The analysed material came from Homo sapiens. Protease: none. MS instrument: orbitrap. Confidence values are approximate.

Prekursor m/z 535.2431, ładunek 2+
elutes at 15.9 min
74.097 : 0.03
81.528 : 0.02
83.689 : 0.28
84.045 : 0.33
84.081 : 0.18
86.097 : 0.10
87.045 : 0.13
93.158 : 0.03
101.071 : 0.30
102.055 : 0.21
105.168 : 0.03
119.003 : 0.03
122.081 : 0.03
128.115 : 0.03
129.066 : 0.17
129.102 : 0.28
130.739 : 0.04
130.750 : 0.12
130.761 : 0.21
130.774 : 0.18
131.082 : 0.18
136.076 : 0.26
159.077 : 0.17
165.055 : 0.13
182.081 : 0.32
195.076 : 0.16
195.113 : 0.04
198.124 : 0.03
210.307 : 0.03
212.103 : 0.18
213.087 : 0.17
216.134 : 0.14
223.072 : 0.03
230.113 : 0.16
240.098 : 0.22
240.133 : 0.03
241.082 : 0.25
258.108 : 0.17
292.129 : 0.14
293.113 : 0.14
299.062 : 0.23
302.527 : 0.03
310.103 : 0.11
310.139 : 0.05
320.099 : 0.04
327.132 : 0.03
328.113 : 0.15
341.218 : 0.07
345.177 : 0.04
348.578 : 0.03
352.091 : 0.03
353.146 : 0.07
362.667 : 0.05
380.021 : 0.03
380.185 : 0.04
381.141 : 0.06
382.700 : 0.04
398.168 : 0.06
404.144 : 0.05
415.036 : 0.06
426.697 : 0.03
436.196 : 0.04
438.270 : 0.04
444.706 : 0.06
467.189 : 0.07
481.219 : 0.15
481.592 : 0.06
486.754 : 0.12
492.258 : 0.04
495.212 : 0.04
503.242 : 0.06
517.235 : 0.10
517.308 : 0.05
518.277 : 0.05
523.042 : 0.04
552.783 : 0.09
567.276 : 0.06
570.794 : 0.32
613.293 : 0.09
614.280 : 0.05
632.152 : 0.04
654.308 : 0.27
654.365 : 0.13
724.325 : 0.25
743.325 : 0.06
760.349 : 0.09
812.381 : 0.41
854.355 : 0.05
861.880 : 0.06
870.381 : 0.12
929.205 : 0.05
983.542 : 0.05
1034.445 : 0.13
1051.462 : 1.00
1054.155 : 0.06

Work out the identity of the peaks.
{"182.081": "y1+", "310.139": "y2+", "567.276": "y4+", "654.308": "y5+", "812.381": "y7+", "258.108": "b2+", "760.349": "b7+", "444.706": "b8++", "292.129": "y2-H2O+", "293.113": "y2-NH3+", "240.098": "b2-H2O+", "241.082": "b2-NH3+", "327.132": "b3-H2O+", "328.113": "b3-NH3+", "398.168": "b4-H2O+", "613.293": "b6-H2O+", "614.280": "b6-NH3+", "743.325": "b7-NH3+", "436.196": "b8-NH3++", "101.071": "a1+", "230.113": "a2+", "345.177": "SKE internal", "84.045": "E-H2O immonium", "84.081": "K-NH3 immonium", "102.055": "E immonium", "136.076": "Y immonium"}

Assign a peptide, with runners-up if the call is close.
QESASKEQY
Match confidence: 99%